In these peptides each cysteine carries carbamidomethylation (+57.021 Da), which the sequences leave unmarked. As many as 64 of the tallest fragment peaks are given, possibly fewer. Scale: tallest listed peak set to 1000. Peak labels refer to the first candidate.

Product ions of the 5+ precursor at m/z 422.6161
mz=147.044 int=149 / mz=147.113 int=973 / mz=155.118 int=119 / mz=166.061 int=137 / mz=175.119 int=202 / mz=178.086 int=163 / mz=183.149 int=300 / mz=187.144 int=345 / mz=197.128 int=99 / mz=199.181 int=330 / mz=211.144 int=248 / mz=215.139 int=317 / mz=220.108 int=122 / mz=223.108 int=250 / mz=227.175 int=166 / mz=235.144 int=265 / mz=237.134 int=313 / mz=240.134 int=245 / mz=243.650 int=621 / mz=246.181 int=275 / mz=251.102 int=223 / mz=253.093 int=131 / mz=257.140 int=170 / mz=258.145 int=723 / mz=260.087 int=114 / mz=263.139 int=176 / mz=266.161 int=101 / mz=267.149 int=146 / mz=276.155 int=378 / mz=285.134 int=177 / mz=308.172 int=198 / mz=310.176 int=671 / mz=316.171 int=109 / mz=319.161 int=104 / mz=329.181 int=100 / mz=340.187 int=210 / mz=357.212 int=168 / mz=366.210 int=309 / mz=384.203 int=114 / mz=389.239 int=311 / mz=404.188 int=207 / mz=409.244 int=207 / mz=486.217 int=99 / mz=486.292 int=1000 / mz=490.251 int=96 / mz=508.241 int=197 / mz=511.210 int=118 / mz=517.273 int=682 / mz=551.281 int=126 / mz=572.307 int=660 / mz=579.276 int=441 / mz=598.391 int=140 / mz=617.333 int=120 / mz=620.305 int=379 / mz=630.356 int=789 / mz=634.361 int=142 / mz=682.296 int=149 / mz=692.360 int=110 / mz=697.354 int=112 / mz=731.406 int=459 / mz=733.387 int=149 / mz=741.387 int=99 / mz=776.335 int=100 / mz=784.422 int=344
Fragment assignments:
ion	m/z
y1 +K	147.11
y2 +E	276.16
y3 +L	389.24
y4 +P	486.29
y4 2+	243.65
y7 +PSN	784.42
y12 2+	697.35
y2-H2O	258.15
y7-NH3 2+	384.20
internal-AVH	308.17
internal-PLE	340.19
Leading candidate: GGAVHFFTQDHKPSNPLEK (good, 90%)
Modifications: none | Chemical formula: C95H141N27O28 | Calculated mass: 2108.0439 Da | Bond coverage: 6 of 18 | From protein: Protein phosphatase 1A (ppm1aa, A0A8C4GWF7) | Location: 155-173 | Taxon: Dicentrarchus labrax | Neutral mass: 2108.044 Da | Order not fixed by the main ion series: G1-F7, T8-K12, P13-N15
Probably mixed in: KESYAIYVYK, 3+, precursor 421.89. Ions: y2 310.18, y3 409.24, b4 508.24, y4 572.31, b5 579.28, b6 692.36

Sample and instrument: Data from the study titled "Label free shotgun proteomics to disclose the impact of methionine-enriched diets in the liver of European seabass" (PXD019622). The specimen is from Dicentrarchus labrax. Liver protein extracted in urea/thiourea/CHAPS, 2-D cleanup, SP3 preparation, Trypsin/LysC digestion; nanoLC on 50 cm C18 EASY-Spray column coupled to Q Exactive, positive DDA top-10 HCD; TOP3 precursor-intensity label-free quantification. Sample conditions: material: liver; time: 85 days of feeding. The digesting enzyme was trypsin. The spectra were recorded on Q Exactive.